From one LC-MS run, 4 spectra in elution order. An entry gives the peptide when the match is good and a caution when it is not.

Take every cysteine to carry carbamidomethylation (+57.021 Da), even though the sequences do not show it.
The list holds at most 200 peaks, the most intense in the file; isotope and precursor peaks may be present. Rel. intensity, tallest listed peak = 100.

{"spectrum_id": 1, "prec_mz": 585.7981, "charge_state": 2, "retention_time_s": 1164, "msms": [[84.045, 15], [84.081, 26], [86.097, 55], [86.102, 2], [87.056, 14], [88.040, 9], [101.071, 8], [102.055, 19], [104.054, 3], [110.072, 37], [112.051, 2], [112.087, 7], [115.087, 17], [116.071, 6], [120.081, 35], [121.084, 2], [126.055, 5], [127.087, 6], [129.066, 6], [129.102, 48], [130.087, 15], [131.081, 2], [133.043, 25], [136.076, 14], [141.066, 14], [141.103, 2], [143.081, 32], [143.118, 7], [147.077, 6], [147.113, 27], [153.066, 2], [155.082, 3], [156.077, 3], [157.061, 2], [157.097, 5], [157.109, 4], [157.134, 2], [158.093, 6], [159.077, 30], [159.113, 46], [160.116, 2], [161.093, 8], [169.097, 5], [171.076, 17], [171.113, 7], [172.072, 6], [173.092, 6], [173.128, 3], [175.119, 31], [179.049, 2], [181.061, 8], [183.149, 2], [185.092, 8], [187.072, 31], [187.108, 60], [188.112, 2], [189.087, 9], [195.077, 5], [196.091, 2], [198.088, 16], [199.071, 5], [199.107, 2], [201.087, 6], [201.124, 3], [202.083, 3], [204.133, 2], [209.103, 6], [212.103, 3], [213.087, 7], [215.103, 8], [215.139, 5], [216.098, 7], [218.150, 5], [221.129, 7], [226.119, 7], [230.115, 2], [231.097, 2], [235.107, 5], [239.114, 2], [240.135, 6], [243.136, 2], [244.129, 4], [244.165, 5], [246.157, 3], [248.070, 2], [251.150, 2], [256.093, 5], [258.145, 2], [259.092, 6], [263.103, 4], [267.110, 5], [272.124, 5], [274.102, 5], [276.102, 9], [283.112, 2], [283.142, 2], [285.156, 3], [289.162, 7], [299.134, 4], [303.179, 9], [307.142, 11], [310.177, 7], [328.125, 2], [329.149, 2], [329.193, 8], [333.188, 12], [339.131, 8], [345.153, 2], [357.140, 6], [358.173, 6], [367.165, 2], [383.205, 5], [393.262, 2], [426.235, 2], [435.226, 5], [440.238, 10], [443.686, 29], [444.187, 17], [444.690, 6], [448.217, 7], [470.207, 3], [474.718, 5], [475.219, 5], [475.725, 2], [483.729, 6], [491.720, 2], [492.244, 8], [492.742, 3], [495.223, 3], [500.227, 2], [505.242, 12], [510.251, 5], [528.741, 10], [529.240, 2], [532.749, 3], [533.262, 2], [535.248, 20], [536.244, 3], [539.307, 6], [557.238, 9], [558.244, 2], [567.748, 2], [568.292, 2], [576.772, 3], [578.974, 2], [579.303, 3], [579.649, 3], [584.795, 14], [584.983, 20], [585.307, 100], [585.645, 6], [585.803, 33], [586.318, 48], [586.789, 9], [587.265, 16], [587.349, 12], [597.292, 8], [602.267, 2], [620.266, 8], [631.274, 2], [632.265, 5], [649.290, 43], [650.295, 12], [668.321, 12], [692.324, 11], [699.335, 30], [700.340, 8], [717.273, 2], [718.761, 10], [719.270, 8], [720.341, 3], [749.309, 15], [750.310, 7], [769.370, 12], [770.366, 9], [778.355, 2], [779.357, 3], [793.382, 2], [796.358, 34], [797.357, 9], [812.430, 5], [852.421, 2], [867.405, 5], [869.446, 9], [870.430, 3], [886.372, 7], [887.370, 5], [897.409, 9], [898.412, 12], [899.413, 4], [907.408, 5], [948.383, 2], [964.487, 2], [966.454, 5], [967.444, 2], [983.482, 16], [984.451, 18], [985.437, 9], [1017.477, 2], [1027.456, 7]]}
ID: SVNGICVHQR via the M+1 peak [confident, 99%]
Bonds covered: 8 of 9
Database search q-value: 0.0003
Labelled peaks: 84.045 -> Imm-Q-NH3 | 86.097 -> Imm-L/I | 87.056 -> Imm-N | 101.071 -> Imm-Q | 110.072 -> Imm-H | 112.087 -> Imm-R-NH3 | 133.043 -> Imm-C(cam) | 157.109 -> y1-H2O | 158.093 -> y1-NH3 | 159.113 -> a2 | 160.116 -> a2 isotope | 169.097 -> b2-H2O | 175.119 -> y1 | 187.108 -> b2 | 188.112 -> b2 isotope | 283.142 -> b3-H2O | 285.156 -> NGI internal | 303.179 -> y2 | 358.173 -> b4 | 435.226 -> y7 2+ | 440.238 -> y3 | 483.729 -> y8-NH3 2+ | 492.244 -> y8 2+ | 492.742 -> y8 2+ isotope | 510.251 -> ICVH internal | 533.262 -> y9-NH3 2+ | 539.307 -> y4 | 699.335 -> y5 | 700.340 -> y5 isotope | 812.430 -> y6 | 852.421 -> y7-NH3 | 867.405 -> b8 | 869.446 -> y7 | 966.454 -> y8-NH3 | 983.482 -> y8

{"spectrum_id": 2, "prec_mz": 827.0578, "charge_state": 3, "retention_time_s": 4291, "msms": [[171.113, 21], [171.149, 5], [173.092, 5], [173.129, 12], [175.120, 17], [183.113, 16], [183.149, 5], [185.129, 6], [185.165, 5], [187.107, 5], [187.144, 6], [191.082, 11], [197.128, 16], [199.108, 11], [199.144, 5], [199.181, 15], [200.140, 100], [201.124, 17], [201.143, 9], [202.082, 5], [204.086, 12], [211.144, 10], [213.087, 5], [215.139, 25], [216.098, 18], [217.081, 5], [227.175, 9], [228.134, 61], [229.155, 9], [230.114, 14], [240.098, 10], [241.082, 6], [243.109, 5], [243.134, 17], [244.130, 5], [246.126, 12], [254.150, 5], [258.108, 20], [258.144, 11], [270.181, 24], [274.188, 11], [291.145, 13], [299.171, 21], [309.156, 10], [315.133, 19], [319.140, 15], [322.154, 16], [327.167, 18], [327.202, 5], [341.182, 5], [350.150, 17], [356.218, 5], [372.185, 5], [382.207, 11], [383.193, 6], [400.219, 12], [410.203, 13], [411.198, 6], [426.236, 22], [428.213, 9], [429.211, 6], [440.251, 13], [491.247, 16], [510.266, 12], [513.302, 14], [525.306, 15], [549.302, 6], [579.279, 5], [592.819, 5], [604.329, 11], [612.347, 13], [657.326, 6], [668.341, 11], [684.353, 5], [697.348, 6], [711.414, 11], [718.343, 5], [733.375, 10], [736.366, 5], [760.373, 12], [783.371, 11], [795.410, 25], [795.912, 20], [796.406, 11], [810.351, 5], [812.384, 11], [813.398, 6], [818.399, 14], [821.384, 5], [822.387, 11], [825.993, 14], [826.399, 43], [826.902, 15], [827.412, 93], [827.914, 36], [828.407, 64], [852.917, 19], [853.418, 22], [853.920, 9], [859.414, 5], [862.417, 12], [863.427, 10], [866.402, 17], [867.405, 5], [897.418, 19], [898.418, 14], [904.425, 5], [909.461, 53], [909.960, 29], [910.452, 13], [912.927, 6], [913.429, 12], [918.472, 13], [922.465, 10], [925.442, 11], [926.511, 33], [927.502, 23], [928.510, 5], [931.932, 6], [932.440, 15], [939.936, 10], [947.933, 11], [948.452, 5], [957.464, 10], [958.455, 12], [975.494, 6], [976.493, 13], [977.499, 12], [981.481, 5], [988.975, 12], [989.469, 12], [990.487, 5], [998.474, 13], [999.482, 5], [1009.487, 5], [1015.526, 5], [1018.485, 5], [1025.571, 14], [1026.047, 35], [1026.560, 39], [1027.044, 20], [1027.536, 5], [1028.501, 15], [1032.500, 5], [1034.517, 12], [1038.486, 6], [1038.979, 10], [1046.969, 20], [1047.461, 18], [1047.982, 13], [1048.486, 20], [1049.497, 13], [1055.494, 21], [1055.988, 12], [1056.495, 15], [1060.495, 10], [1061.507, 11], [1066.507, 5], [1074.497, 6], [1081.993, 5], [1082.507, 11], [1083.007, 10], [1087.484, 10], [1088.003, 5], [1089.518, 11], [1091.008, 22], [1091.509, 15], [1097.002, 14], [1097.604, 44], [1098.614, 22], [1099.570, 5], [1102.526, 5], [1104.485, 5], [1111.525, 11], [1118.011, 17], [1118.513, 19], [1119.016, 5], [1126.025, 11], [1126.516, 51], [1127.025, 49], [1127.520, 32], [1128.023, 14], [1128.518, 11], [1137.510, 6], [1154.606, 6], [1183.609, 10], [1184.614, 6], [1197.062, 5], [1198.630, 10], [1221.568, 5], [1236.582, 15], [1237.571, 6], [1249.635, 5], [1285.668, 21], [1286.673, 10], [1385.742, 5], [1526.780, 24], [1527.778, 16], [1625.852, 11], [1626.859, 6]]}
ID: NIAANTAIDNQNNQIEELTQDK, carrying a sodium ion in place of a proton (+21.982 Da) at an undetermined site [possible, 40%] or other [possible, 60%]
Labelled peaks: 200.140 -> a2 | 201.143 -> a2 isotope | 228.134 -> b2 | 244.130 -> y2-H2O | 246.126 -> y4 2+ | 299.171 -> b3 | 372.185 -> y3-H2O | 400.219 -> NTAI internal | 491.247 -> y4 | 604.329 -> y5 | 657.326 -> y11-H2O 2+ | 733.375 -> y6 | 821.384 -> p-NH3 3+ | 862.417 -> y7 | 863.427 -> y7 isotope | 947.933 -> y16 2+ | 975.494 -> y8 | 998.474 -> y17 2+ | 1046.969 -> y18-NH3 2+ | 1055.494 -> y18 2+ | 1055.988 -> y18 2+ isotope | 1056.495 -> y18 2+ 2nd isotope | 1081.993 -> y19-H2O 2+ | 1082.507 -> y19-NH3 2+ | 1083.007 -> y19-NH3 2+ isotope | 1091.008 -> y19 2+ | 1091.509 -> y19 2+ isotope | 1118.011 -> y20-NH3 2+ | 1118.513 -> y20-NH3 2+ isotope | 1119.016 -> y20-NH3 2+ 2nd isotope | 1126.516 -> y20 2+ | 1127.025 -> y20 2+ isotope | 1127.520 -> y20 2+ 2nd isotope | 1128.023 -> y20 2+ 3rd isotope

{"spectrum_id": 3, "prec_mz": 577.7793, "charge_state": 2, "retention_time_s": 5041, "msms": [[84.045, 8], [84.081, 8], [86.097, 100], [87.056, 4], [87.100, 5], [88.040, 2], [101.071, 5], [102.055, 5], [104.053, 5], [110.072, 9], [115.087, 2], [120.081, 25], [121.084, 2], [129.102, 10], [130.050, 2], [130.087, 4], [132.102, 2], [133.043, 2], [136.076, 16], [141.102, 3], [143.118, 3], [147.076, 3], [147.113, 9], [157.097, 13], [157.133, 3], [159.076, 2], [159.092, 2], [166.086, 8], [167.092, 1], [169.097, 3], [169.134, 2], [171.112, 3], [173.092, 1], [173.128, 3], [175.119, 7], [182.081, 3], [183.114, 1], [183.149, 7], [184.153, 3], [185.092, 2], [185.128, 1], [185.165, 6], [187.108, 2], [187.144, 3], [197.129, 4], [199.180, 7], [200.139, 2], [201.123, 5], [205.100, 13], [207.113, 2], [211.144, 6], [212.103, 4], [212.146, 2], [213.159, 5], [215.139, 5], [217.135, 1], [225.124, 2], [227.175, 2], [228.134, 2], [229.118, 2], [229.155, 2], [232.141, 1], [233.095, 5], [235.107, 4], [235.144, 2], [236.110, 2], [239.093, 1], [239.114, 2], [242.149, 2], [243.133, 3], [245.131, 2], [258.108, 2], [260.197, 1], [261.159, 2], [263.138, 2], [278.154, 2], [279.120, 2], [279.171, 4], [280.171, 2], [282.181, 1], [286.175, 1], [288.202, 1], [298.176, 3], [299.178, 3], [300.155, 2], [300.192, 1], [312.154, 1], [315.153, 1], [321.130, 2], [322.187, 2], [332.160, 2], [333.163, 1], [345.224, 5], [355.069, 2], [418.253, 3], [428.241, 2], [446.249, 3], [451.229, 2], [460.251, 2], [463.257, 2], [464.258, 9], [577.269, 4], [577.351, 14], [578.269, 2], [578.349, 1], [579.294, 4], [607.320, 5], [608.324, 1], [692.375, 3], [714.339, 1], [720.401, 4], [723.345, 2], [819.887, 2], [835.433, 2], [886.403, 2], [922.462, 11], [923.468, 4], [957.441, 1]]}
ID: TMSDLFDLGR [confident, 98%]
Bonds covered: 8 of 9
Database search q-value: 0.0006
Organism: Giardia intestinalis
Labelled peaks: 86.097 -> Imm-L/I | 87.100 -> Imm-L/I isotope | 88.040 -> Imm-D | 104.053 -> Imm-M | 120.081 -> Imm-F | 121.084 -> Imm-F isotope | 175.119 -> y1 | 205.100 -> a2 | 232.141 -> y2 | 233.095 -> b2 | 345.224 -> y3 | 460.251 -> y4 | 607.320 -> y5 | 608.324 -> y5 isotope | 720.401 -> y6 | 835.433 -> y7 | 922.462 -> y8 | 923.468 -> y8 isotope

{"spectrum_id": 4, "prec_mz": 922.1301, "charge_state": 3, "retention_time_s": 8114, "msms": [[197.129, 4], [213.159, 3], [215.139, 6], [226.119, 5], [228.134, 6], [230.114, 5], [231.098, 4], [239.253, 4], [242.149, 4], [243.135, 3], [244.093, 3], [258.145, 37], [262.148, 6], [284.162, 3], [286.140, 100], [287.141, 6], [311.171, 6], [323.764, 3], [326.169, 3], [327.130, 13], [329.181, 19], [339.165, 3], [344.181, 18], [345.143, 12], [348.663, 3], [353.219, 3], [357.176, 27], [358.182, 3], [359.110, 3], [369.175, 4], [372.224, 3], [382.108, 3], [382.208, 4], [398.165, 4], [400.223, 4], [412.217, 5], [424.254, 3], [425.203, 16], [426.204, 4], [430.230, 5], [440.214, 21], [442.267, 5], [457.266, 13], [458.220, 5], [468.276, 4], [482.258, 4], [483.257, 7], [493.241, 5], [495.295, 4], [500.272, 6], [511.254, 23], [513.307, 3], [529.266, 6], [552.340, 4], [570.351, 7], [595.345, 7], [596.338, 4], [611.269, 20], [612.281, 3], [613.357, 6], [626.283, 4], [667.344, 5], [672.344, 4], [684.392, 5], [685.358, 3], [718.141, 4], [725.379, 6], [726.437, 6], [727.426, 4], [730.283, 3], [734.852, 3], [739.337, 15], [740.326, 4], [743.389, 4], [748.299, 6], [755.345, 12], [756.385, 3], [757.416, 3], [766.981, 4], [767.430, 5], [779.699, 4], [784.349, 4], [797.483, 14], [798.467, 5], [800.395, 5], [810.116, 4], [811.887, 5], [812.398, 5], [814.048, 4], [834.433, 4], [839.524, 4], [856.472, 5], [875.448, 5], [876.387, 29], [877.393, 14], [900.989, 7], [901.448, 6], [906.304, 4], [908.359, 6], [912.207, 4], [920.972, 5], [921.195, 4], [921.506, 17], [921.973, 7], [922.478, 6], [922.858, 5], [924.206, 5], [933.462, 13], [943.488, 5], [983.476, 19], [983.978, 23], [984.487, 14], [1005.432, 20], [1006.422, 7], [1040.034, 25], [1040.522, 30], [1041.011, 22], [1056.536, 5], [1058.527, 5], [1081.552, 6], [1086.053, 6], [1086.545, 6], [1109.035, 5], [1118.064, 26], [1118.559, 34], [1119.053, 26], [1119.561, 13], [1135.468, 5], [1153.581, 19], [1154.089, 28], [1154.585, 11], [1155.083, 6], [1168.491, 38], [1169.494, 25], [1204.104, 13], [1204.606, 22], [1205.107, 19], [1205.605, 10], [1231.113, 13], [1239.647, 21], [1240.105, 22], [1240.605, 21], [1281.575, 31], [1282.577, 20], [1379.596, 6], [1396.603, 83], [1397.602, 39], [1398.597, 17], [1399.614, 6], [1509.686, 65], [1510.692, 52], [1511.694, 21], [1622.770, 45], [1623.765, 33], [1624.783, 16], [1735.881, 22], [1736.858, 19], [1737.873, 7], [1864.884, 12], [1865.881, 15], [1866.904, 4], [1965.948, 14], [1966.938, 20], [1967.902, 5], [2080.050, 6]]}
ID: DGIATAGVLTELLIDLYEHQGEYDK via the M+1 peak [confident, 99%]
Bonds covered: 16 of 24
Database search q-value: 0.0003
Organism: Giardia intestinalis
Labelled peaks: 197.129 -> LT-H2O internal | 213.159 -> VL internal | 215.139 -> LT internal | 228.134 -> AGV internal | 230.114 -> TAG internal | 231.098 -> TE internal | 242.149 -> GIA internal | 243.135 -> EL internal | 258.145 -> a3 | 286.140 -> b3 | 287.141 -> b3 isotope | 326.169 -> LTE-H2O internal | 329.181 -> a4 | 339.165 -> b4-H2O | 344.181 -> LTE internal | 357.176 -> b4 | 358.182 -> b4 isotope | 425.203 -> y3 | 426.204 -> y3 isotope | 430.230 -> a5 | 440.214 -> b5-H2O | 457.266 -> LTEL internal | 458.220 -> b5 | 511.254 -> b6-H2O | 529.266 -> b6 | 611.269 -> y5 | 667.344 -> b8-H2O | 685.358 -> b8 | 755.345 -> y12 2+ | 811.887 -> y13 2+ | 876.387 -> y7 | 877.393 -> y7 isotope | 983.476 -> y16 2+ | 983.978 -> y16 2+ isotope | 984.487 -> y16 2+ 2nd isotope | 1005.432 -> y8 | 1118.064 -> y19 2+ | 1118.559 -> y19 2+ isotope | 1119.053 -> y19 2+ 2nd isotope | 1119.561 -> y19 2+ 3rd isotope | 1153.581 -> y20 2+ | 1154.089 -> y20 2+ isotope | 1154.585 -> y20 2+ 2nd isotope | 1155.083 -> y20 2+ 3rd isotope | 1168.491 -> y9 | 1169.494 -> y9 isotope | 1204.104 -> y21 2+ | 1204.606 -> y21 2+ isotope | 1205.107 -> y21 2+ 2nd isotope | 1205.605 -> y21 2+ 3rd isotope | 1231.113 -> y22-NH3 2+ | 1281.575 -> y10 | 1282.577 -> y10 isotope | 1396.603 -> y11 | 1397.602 -> y11 isotope | 1398.597 -> y11 2nd isotope | 1509.686 -> y12 | 1510.692 -> y12 isotope | 1511.694 -> y12 2nd isotope | 1622.770 -> y13 | 1623.765 -> y13 isotope | 1864.884 -> y15 | 1865.881 -> y15 isotope | 1965.948 -> y16 | 1966.938 -> y16 isotope

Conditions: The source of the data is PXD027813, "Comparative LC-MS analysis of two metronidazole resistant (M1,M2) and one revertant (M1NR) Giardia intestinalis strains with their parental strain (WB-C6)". The biological material was derived from Giardia lamblia ATCC 50803. Proteomic comparison of two UV-mutagenesis-derived, in vitro selected metronidazole-resistant Giardia intestinalis lines (M1, M2) and a spontaneous sensitive revertant (M1NR) with their parental line WB-C6, to find changes underlying metronidazole resistance. Four replicates per line were grown without metronidazole; M1 was also grown with 20 µM metronidazole. Sample conditions: material: trophozoite cells; medium: TYI-S-33; strain: WB-C6; genotype: parental, metronidazole sensitive. Digest: trypsin. How were the spectra acquired? On Q Exactive Plus, using HCD.